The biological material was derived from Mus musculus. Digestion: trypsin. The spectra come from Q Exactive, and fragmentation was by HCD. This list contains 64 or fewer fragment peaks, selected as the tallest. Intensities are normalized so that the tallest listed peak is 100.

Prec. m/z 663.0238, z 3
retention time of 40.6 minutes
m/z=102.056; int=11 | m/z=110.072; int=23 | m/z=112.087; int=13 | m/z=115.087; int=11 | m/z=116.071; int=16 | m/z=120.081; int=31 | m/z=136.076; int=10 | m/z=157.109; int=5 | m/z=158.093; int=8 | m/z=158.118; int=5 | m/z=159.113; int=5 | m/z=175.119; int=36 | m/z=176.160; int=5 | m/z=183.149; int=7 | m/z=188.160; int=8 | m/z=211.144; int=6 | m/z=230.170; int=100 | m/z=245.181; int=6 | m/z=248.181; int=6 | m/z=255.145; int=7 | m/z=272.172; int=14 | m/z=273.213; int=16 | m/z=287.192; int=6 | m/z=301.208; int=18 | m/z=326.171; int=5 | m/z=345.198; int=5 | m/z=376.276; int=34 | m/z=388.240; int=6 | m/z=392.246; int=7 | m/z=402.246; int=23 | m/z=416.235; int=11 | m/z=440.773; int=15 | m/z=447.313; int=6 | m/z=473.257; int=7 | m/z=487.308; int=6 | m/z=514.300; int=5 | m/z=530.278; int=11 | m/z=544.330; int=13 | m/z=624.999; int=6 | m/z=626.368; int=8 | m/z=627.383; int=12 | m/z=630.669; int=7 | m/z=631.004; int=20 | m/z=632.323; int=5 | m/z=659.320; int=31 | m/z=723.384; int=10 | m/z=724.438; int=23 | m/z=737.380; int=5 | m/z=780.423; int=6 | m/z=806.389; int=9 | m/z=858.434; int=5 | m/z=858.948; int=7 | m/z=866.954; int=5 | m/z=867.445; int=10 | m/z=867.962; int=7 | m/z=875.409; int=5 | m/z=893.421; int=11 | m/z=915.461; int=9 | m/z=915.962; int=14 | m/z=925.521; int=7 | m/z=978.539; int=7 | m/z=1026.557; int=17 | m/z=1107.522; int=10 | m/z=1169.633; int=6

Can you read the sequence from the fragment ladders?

The uncharged mass of the precursor at m/z 663.0238 (3+) is 1986.050 Da.

y series, read from the C-terminus, starting from water plus a proton (19.018):
y1 116.071: +97.053 = P
y2 272.172: +156.101 = R
y4 514.300: +242.128 = a gap consistent with E + L/I
y5 627.383: +113.083 = L/I
y6 724.438: +97.055 = P
Last y -> MH+ (whole peptide): 1262.62 = a gap, left open

b series, N-terminal residue first, counted from a proton (1.007):
b1 287.192: +286.185 = G with the terminal +229.16
b2 416.235: +129.043 = E
b3 473.257: +57.022 = G
b4 530.278: +57.021 = G
b5 659.320: +129.042 = E
b6 806.389: +147.069 = F
b7 893.421: +87.032 = S
b9 1107.522: +214.101 = a gap consistent with D + V

Across the two ladders, b 1107.522 to the complement of y 724.438: 156.10 = R

Combined: [+229.1629]-GEGGEFS(214.101 Da)RPL(242.128 Da)RP. These steps give only the mass of each gap. L is written for L/I.

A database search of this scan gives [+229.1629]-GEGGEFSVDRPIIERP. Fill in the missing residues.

214.101: VD, 214.095 by calculation
242.128: IE, 242.127 by calculation
The whole peptide comes to 1986.037 Da, against 1986.050 measured.

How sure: 0.99
Fragment matches:
intact tag	230.17
b5	659.32
Imm-F	120.08
y6	724.44
y1	116.07
y7^2	440.77
y2	272.17
Imm-R-NH3	112.09
y5	627.38
b4	530.28
b7	893.42
b2	416.24
Imm-E	102.06
b9	1107.52
b6	806.39
b3	473.26
y8-NH3	978.54
y2-NH3	255.15
a2	388.24
b1	287.19
b7-H2O	875.41
b12^2	737.38
y4	514.30